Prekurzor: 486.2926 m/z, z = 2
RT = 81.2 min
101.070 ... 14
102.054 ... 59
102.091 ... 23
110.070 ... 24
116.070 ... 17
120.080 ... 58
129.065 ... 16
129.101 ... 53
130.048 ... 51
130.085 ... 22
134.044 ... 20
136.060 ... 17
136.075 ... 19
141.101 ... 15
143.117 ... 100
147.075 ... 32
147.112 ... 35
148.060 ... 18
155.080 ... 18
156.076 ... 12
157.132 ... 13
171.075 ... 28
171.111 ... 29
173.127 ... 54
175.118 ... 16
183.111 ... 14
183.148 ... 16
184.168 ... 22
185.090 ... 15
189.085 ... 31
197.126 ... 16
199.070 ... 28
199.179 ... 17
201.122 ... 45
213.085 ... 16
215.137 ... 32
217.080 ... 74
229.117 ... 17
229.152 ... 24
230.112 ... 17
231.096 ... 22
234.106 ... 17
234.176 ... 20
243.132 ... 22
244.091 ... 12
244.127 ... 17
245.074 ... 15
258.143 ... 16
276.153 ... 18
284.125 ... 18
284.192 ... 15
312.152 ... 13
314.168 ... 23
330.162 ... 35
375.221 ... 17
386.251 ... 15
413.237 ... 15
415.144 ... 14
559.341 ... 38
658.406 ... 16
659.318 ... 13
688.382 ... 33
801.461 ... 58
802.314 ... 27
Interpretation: GILEAIVEK 99%
Mass error: +0.8 ppm | Matched intensity: 32% | Cleavages seen: 6 of 8 | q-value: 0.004 | From protein: phosphoenolpyruvate carboxykinase (ATP) (GXM18_05225, A0ABX6J4J0) | Taxon: Blautia producta | Neutral mass: 970.571 Da | Peptide ends: one end was not made by the enzyme | Residues the ladder does not order: G1-I2, A5-I6
Assignments:
101.070 ... 14 [n/a]
102.054 ... 59 [immonium E]
102.091 ... 23 [n/a]
110.070 ... 24 [n/a]
116.070 ... 17 [n/a]
120.080 ... 58 [n/a]
129.065 ... 16 [n/a]
129.101 ... 53 [y1-H2O]
130.048 ... 51 [n/a]
130.085 ... 22 [y1-NH3]
134.044 ... 20 [n/a]
136.060 ... 17 [n/a]
136.075 ... 19 [n/a]
141.101 ... 15 [n/a]
143.117 ... 100 [a2]
147.075 ... 32 [n/a]
147.112 ... 35 [y1]
148.060 ... 18 [n/a]
155.080 ... 18 [n/a]
156.076 ... 12 [n/a]
157.132 ... 13 [n/a]
171.075 ... 28 [n/a]
171.111 ... 29 [b2]
173.127 ... 54 [n/a]
175.118 ... 16 [n/a]
183.111 ... 14 [n/a]
183.148 ... 16 [n/a]
184.168 ... 22 [n/a]
185.090 ... 15 [n/a]
189.085 ... 31 [n/a]
197.126 ... 16 [n/a]
199.070 ... 28 [n/a]
199.179 ... 17 [n/a]
201.122 ... 45 [n/a]
213.085 ... 16 [n/a]
215.137 ... 32 [n/a]
217.080 ... 74 [n/a]
229.117 ... 17 [n/a]
229.152 ... 24 [n/a]
230.112 ... 17 [n/a]
231.096 ... 22 [n/a]
234.106 ... 17 [n/a]
234.176 ... 20 [n/a]
243.132 ... 22 [n/a]
244.091 ... 12 [n/a]
244.127 ... 17 [n/a]
245.074 ... 15 [n/a]
258.143 ... 16 [y2-H2O]
276.153 ... 18 [y2]
284.125 ... 18 [n/a]
284.192 ... 15 [b3]
312.152 ... 13 [n/a]
314.168 ... 23 [int. LEA]
330.162 ... 35 [n/a]
375.221 ... 17 [y3]
386.251 ... 15 [n/a]
413.237 ... 15 [b4]
415.144 ... 14 [n/a]
559.341 ... 38 [y5]
658.406 ... 16 [n/a]
659.318 ... 13 [n/a]
688.382 ... 33 [y6]
801.461 ... 58 [y7]
802.314 ... 27 [n/a]

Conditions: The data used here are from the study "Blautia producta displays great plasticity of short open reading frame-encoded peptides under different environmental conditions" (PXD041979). Sampled organism(s): Blautia producta ATCC 27340 = DSM 2950. The sample: strain: DSM 2950; genome: CP039126; material: cells; time: exponential phase; medium: YCFA; extract: low-molecular-weight fraction, basic depletion (ACN/TEAB). Proteolytic enzyme: trypsin. Fragmentation | HCD.